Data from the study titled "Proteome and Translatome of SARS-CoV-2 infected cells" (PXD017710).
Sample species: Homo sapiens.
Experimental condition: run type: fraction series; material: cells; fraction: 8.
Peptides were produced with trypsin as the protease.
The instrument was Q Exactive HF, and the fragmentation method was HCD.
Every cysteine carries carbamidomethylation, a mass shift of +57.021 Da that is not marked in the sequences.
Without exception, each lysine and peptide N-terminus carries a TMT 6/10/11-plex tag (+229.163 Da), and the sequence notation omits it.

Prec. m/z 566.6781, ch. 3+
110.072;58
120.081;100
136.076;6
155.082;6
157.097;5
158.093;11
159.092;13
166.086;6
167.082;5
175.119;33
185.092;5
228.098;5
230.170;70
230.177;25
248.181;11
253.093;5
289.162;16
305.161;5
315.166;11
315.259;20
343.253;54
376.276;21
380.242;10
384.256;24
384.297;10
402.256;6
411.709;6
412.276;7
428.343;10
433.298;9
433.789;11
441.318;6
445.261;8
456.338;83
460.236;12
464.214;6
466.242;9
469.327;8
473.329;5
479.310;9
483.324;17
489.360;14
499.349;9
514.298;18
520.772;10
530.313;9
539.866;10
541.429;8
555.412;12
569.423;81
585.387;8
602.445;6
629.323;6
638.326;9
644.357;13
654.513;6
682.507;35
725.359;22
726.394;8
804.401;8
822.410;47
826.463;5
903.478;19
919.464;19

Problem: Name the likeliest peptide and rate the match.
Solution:
1. LLLLPPPSASSAFR [0.99]

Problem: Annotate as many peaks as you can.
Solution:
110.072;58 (?)
120.081;100 (immonium F)
136.076;6 (?)
155.082;6 (?)
157.097;5 (int. PS-CO)
158.093;11 (y1-NH3)
159.092;13 (?)
166.086;6 (?)
167.082;5 (int. PS-H2O)
175.119;33 (y1)
185.092;5 (int. PS)
228.098;5 (?)
230.170;70 (tag ion)
230.177;25 (?)
248.181;11 (?)
253.093;5 (?)
289.162;16 (?)
305.161;5 (y2-NH3)
315.166;11 (?)
315.259;20 (a1)
343.253;54 (b1)
376.276;21 (?)
380.242;10 (?)
384.256;24 (?)
384.297;10 (?)
402.256;6 (?)
411.709;6 (y8++)
412.276;7 (?)
428.343;10 (a2)
433.298;9 (?)
433.789;11 (?)
441.318;6 (?)
445.261;8 (?)
456.338;83 (b2)
460.236;12 (y9++)
464.214;6 (?)
466.242;9 (?)
469.327;8 (?)
473.329;5 (?)
479.310;9 (?)
483.324;17 (?)
489.360;14 (?)
499.349;9 (?)
514.298;18 (?)
520.772;10 (?)
530.313;9 (?)
539.866;10 (?)
541.429;8 (a3)
555.412;12 (?)
569.423;81 (b3)
585.387;8 (?)
602.445;6 (?)
629.323;6 (?)
638.326;9 (y6)
644.357;13 (?)
654.513;6 (a4)
682.507;35 (b4)
725.359;22 (y7)
726.394;8 (?)
804.401;8 (y8-H2O)
822.410;47 (y8)
826.463;5 (?)
903.478;19 (?)
919.464;19 (y9)

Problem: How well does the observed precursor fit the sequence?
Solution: Referenced to the computed m/z of 566.6766, the error is +2.7 ppm.